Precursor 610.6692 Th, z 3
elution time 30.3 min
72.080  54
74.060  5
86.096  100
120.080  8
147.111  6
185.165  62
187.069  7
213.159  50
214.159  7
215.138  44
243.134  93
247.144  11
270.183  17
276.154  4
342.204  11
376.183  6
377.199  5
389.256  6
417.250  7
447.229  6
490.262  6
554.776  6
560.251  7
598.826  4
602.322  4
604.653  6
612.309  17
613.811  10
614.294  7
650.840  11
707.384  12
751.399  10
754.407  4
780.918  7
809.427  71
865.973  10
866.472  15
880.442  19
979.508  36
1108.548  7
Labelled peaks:
y1: 147.111
y1++: 74.060
y2: 276.154
y3: 377.199
y13++: 650.840
y14++: 707.384
y15++: 780.918
y16++: 809.427
y17++: 865.973
b2: 213.159
b3: 270.183
b4: 417.250
y12-NH3++: 613.811
a2: 185.165
a4: 389.256
int(IT): 215.138
V immonium: 72.080
L/I immonium: 86.096
F immonium: 120.080
y17++ M+1: 866.472
Shortlist:
  VLGFIGGTSDKPAPITEK | 0.90
PTMs: none; Error: -4.2 ppm; Bond coverage: 8 of 17; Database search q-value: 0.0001; Measured neutral mass: 1828.986 Da
Likely also present: IEVEDSVFGVK, charge 2, m/z 611.33; its peaks: b2 243.134, b3 342.204, y7 751.399, y8 880.442, y9 979.508, y10 1108.548

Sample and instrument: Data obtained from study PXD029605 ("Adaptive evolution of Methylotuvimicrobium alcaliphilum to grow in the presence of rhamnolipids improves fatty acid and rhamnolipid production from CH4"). Sample source (organism): Methylotuvimicrobium alcaliphilum 20Z. The study asks how a Methylotuvimicrobium alcaliphilum strain adapted by laboratory evolution to tolerate rhamnolipids differs from its parent when grown on methane without rhamnolipids. The wild-type and adapted (DASS) strains were grown in triplicate in Pi medium under methane–air, and cells were harvested at 24 and 48 h for whole-proteome analysis. Proteomic results were combined with metabolite and fatty acid measurements. Conditions of this sample: material: cells; medium: Pi medium with methane. Proteolytic enzyme: trypsin. The data come from 6550 iFunnel Q-TOF LC/MS.